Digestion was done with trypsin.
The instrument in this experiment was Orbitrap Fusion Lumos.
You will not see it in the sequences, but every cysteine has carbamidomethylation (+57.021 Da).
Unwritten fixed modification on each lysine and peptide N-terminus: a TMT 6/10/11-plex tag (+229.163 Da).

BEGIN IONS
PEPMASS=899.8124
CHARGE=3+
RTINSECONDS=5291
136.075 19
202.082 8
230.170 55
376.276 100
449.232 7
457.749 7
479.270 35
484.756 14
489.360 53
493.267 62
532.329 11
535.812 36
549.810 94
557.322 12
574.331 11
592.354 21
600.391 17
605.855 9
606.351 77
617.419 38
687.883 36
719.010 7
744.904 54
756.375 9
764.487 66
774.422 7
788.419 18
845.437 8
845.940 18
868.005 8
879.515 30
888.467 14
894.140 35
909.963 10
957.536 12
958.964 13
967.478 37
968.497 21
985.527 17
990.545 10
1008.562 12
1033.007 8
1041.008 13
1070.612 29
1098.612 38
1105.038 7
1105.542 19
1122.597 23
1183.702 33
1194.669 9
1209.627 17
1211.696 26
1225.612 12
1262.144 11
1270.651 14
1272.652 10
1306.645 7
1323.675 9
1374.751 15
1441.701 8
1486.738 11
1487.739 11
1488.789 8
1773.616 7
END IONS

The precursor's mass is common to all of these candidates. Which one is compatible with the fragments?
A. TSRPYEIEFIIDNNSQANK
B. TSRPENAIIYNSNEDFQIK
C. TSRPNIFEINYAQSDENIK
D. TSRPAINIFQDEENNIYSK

B

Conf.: very high
Fragment assignments: immonium Y = 136.075 | int NS = 202.082 | whole tag = 230.170 | y1 = 376.276 | b6-NH3^2+ = 449.232 | b6^2+ = 457.749 | b7-NH3^2+ = 484.756 | y2 = 489.360 | b7^2+ = 493.267 | b8^2+ = 549.810 | b3-NH3 = 557.322 | y3-NH3 = 600.391 | b9^2+ = 606.351 | y3 = 617.419 | b10^2+ = 687.883 | b11^2+ = 744.904 | y4 = 764.487 | b12^2+ = 788.419 | b13^2+ = 845.437 | y5 = 879.515 | prec-NH3^3+ = 894.140 | b14^2+ = 909.963 | a7 = 957.536 | b15-NH3^2+ = 958.964 | b15^2+ = 967.478 | b7-NH3 = 968.497 | b7 = 985.527 | y6-H2O = 990.545 | y6 = 1008.562 | b16^2+ = 1041.008 | a8 = 1070.612 | b8 = 1098.612 | b17^2+ = 1105.038 | y7 = 1122.597 | a9 = 1183.702 | b9-NH3 = 1194.669 | y8 = 1209.627 | b9 = 1211.696 | y9-NH3 = 1306.645 | y9 = 1323.675 | b10 = 1374.751 | y10 = 1486.738 | y10 isotope = 1487.739 | b11 = 1488.789